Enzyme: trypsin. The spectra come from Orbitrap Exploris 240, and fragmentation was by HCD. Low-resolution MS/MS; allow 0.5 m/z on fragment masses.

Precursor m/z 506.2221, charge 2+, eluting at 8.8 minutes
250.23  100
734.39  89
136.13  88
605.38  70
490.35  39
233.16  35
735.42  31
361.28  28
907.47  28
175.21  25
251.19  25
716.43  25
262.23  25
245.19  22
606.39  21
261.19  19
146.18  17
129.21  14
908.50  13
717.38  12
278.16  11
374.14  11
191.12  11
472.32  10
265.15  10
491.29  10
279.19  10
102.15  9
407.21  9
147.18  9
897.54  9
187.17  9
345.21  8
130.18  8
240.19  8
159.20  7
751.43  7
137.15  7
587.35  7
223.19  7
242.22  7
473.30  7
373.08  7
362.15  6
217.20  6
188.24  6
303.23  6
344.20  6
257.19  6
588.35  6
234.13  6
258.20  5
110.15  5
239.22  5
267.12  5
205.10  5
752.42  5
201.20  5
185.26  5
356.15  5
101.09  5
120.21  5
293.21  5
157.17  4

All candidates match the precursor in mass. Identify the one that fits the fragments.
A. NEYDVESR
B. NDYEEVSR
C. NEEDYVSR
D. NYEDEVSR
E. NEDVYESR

D.

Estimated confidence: very strong
Peak assignments:
175.21 y1
262.23 y2
361.28 y3
490.35 y4
605.38 y5
303.23 y5++
734.39 y6
897.54 y7
278.16 b2
407.21 b3
157.17 y1-H2O
245.19 y2-NH3
344.20 y3-NH3
472.32 y4-H2O
587.35 y5-H2O
716.43 y6-H2O
261.19 b2-NH3
250.23 a2
136.13 immonium Y
362.15 y3 13C
491.29 y4 13C
606.39 y5 13C
735.42 y6 13C